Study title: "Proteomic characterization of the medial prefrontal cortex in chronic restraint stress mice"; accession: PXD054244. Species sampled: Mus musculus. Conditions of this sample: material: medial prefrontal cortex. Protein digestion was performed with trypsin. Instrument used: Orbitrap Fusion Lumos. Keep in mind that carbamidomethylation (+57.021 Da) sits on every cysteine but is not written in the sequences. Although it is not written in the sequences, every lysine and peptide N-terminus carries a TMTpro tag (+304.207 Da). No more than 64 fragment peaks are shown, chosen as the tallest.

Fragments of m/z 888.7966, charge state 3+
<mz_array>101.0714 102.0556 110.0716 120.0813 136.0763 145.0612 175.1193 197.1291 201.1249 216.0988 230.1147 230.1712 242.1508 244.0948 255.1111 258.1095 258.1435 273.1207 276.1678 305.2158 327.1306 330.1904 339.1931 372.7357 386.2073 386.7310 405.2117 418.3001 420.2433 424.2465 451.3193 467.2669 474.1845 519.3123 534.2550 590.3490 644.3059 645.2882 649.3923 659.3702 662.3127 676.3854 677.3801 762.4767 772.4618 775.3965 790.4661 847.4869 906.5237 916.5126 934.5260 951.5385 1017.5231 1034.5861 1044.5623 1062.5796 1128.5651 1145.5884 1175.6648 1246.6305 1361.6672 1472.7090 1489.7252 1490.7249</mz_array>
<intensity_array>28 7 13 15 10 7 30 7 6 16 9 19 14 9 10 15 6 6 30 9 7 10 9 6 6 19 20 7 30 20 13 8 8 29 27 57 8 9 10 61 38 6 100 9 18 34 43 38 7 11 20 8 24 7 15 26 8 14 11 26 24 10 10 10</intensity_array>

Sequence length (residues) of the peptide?
21 residues.

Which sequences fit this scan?
DVASLGSQLQDTQELLQEETR (prob. 0.99)

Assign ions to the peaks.
101.0714 imm Q; 102.0556 imm E; 145.0612 internal GS; 175.1193 y1; 201.1249 internal SL; 216.0988 internal SQ; 230.1147 internal TQ; 242.1508 internal QL; 244.0948 internal QD; 255.1111 internal GSQ-18; 258.1095 internal QE; 258.1435 internal VAS; 273.1207 internal GSQ; 276.1678 y2; 305.2158 intact tag; 386.2073 internal LGSQ; 405.2117 y3; 420.2433 b1; 474.1845 internal DTQE; 519.3123 b2; 534.2550 y4; 590.3490 b3; 644.3059 y5-18; 645.2882 y5-17; 659.3702 b4-18; 662.3127 y5; 677.3801 b4; 762.4767 a5; 772.4618 b5-18; 775.3965 y6; 790.4661 b5; 847.4869 b6; 906.5237 a7; 916.5126 b7-18; 934.5260 b7; 1017.5231 y8; 1034.5861 a8; 1044.5623 b8-18; 1062.5796 b8; 1128.5651 y9-17; 1145.5884 y9; 1175.6648 b9; 1246.6305 y10; 1361.6672 y11; 1489.7252 y12; 1490.7249 y12 13C

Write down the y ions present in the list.
y1, y2, y3, y4, y5, y6, y8, y9, y10, y11 and y12.